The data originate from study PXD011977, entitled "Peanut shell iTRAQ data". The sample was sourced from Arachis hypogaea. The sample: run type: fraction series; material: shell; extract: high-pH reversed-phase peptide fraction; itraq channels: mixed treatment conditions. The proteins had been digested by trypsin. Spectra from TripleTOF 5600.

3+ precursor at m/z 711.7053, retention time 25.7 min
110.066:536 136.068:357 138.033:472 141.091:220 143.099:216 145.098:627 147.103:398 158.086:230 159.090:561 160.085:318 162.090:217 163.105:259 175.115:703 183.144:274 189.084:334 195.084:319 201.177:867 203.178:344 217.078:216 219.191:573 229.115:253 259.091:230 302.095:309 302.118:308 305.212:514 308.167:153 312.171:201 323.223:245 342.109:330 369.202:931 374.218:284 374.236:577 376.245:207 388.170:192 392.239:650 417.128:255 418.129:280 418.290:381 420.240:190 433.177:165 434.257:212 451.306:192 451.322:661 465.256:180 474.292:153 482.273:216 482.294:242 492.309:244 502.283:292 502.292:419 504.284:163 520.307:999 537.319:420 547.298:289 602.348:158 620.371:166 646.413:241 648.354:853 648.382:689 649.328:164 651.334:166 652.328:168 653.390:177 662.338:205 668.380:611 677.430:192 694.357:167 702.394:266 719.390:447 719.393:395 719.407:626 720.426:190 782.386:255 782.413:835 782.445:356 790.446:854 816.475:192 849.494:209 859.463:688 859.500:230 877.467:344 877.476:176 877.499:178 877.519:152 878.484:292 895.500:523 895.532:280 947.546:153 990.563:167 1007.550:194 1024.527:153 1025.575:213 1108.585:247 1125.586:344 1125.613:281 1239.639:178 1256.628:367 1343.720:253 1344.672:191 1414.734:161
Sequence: [+304.2054]-SQQAASMTELNWLGHR (confidence 99%)
Formula: C84[13C]7H145N28[15N]O28S; Precursor mass error: +9.4 ppm; Neutral mass: 2132.094 Da; Stretches of unproven order: N11-W12, G14-R16
Fragment ions: y3 369.202; y4 482.294; y6 782.413; y7 895.500; y8 1024.527; y9 1125.586; y10 1256.628; b1 392.239; b2 520.307; b3 648.354; b4 719.393; b5 790.446; b6 877.467; y4-NH3 465.256; y5-NH3 651.334; y7-NH3 878.484; b2-H2O 502.292; b6-H2O 859.463; a2 492.309; a3 620.371; imm W 159.090; intact tag 305.212